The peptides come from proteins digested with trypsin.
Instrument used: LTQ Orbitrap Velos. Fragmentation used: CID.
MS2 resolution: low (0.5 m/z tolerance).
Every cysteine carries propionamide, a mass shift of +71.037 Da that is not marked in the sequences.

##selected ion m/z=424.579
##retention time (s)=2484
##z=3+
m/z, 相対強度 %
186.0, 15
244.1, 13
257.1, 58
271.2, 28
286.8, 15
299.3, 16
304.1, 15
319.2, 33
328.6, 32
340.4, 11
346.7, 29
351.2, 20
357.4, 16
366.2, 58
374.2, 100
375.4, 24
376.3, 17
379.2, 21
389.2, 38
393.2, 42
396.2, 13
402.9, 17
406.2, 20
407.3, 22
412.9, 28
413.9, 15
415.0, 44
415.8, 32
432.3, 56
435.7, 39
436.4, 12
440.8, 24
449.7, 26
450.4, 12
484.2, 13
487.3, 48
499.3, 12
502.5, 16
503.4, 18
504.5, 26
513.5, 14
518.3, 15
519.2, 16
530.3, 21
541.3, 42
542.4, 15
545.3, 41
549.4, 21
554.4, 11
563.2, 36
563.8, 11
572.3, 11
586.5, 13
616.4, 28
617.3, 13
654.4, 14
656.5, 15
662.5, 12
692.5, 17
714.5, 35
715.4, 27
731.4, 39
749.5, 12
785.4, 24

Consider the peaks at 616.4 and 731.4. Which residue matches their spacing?
Gap: 115.0 | Match: aspartate (D) | Residue mass: 115.0

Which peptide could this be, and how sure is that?
GKEILDEIVQK [confident, 99%]

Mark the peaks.
y3 (374.2), y2-H2O (257.1), y6 2+ (366.2), y4 (487.3), b5 (541.3), b7 2+ (393.2), y6 (731.4), b10 2+ (563.2), b6 2+ (328.6), b5 2+ (271.2), y5 (616.4), b8 2+ (449.7), b7 (785.4), y3 13C (375.4), b5 13C (542.4), b6 (656.5), y5 13C (617.3), b9 2+ (499.3)

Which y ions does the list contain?
y3, y4, y5 and y6.